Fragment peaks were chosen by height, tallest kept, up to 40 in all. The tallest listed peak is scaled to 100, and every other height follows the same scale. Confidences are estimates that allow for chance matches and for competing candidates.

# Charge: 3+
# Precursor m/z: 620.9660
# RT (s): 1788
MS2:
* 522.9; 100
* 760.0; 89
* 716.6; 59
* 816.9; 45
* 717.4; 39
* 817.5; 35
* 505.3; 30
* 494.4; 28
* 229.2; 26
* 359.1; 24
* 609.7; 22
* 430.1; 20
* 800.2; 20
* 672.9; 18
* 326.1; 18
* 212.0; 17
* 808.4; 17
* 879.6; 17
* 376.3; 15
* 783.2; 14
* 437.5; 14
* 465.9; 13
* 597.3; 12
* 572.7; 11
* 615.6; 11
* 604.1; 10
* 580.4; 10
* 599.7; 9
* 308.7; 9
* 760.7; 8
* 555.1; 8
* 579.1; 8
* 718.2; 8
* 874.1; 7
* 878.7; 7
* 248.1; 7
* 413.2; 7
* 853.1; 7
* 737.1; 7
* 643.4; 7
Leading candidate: NNNSSNWGGGRPDEK[+229.1629]
How sure: 0.99
Calculated mass: 1859.8713 Da | Precursor mass error: +2.6 ppm | Intensity explained: 60% | Bond coverage: 10 of 14 | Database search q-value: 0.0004 | Organism: Homo sapiens | Precursor neutral mass: 1859.876 Da
Peak annotations: 212.0 = b_2-NH3; 229.2 = b_2; 326.1 = b_3-NH3; 376.3 = y_1; 413.2 = b_4-NH3; 430.1 = b_4; 437.5 = y_5++ or b_8++; 494.4 = y_7++; 505.3 = y_2; 522.9 = y_8++; 572.7 = b_11++; 672.9 = y_10++; 716.6 = y_11++; 760.0 = y_12++; 816.9 = y_13++; 874.1 = y_14++

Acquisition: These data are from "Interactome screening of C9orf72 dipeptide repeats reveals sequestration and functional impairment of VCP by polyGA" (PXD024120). Sample origin: Homo sapiens. Recorded for this sample: strain: HEK293T; material: cells; extract: streptavidin pull-down of biotinylated proteins; mixed conditions: BioID2 alone, BioID2-polyGP, -polyGA, -polyPA, -polyGR, -polyPR, pools. Digestion was done with trypsin. Fragment spectra were generated by CID and measured on Orbitrap Fusion Lumos. Fragment m/z values are accurate only to about 0.5.